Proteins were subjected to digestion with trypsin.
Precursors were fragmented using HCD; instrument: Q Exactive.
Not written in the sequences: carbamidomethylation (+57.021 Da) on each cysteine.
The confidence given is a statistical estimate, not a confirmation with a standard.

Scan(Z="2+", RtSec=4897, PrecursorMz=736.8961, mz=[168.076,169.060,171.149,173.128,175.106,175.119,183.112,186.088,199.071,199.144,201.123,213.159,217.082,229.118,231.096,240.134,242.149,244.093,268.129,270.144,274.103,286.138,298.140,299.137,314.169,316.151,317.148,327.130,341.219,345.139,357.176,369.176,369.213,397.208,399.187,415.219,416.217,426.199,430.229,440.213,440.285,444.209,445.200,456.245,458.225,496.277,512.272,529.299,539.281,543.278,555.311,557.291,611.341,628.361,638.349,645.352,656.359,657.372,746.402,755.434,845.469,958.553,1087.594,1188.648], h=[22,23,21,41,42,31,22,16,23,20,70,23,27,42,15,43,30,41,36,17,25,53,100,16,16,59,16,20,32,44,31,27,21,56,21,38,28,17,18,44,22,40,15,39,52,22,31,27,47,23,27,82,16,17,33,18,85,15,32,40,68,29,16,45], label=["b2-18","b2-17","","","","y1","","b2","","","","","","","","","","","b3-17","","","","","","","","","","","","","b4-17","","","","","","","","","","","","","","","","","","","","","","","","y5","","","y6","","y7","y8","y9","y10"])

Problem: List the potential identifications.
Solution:
* QGVTEIVTEILDR (prob. 0.90)

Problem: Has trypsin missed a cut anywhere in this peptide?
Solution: Zero missed sites.

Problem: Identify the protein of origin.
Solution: 3-hydroxyisobutyryl-CoA hydrolase (MMYC01_204207, A0A175W349), residues 478 to 490.

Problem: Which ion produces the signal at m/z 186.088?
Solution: The m/z 186.088 peak is b2, meaning the first 2 residues (QG), charge 1+.

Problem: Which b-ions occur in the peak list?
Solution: b2.